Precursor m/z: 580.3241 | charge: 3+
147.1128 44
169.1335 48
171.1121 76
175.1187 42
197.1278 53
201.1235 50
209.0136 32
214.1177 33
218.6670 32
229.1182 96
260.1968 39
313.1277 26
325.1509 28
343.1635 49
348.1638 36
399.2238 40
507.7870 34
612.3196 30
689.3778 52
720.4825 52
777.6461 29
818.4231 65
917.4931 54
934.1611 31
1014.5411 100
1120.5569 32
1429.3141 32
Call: AVVEVNIPVESEVNLK, probability 99%
Modified residues: none; Formula: C77H131N19O26; Monoisotopic mass: 1737.9513 Da; Bonds covered: 8 of 15; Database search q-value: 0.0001; From protein: Lymphoid-specific helicase (HELLS, Q9NRZ9); Species: Homo sapiens; Observed mass: 1737.950 Da
Fragment ions:
147.1128  y1
169.1335  internal-PV-28
171.1121  b2
197.1278  internal-PV
201.1235  internal-VE-28
214.1177  internal-VN
229.1182  internal-VE
260.1968  y2
325.1509  internal-EVN-18
343.1635  internal-EVN
399.2238  b4
689.3778  y6
818.4231  y7
917.4931  y8
1014.5411  y9

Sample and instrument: The sample analysed here came from Homo sapiens. The sample: material: cells; extract: streptavidin pull-down of biotinylated proteins. The digestion used trypsin. The data come from Q Exactive HF. Multiply charged fragments may be listed at their singly charged m/z, since the data were charge-deconvoluted.